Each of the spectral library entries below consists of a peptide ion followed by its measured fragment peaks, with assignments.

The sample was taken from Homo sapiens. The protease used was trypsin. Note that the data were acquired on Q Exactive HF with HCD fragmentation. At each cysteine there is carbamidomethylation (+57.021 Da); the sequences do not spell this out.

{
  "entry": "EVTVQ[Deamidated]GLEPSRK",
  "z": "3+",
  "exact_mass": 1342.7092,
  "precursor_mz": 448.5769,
  "peak_list": [[101.07, 58], [102.05, 143, "a1+"], [105.07, 118], [110.07, 51], [120.08, 285], [129.10, 284, "y1-H2O+"], [130.09, 122, "y1-NH3+"], [136.08, 126], [143.12, 102], [147.11, 216, "y1+"], [149.02, 85], [149.04, 51], [167.06, 157], [168.06, 83], [169.05, 85], [171.11, 42], [173.13, 403], [175.12, 101], [181.06, 38], [183.11, 250], [187.07, 38], [201.12, 362, "a2+"], [211.06, 68], [216.10, 66], [218.15, 42], [226.15, 112], [229.12, 59, "b2+"], [244.17, 477], [254.15, 40], [299.67, 39, "y5-H2O++"], [312.16, 82, "b3-H2O+"], [344.02, 60], [359.20, 76], [360.03, 240], [361.03, 525], [362.03, 1000], [363.02, 203], [365.22, 56, "y6++"], [393.73, 49, "y7++"], [432.09, 78], [438.73, 46], [451.27, 55], [458.25, 92, "y8++"], [487.30, 433, "y4+"], [488.31, 63], [523.29, 38], [524.29, 61], [564.35, 53], [581.30, 57], [583.29, 38], [606.34, 73], [606.83, 59], [616.34, 127, "y5+"], [679.38, 192], [694.38, 43], [786.45, 139, "y7+"], [787.44, 39], [790.41, 46], [855.42, 65], [881.48, 43], [890.47, 41], [915.49, 139, "y8+"], [940.51, 86], [968.51, 137]]
}
Reliability: 0.99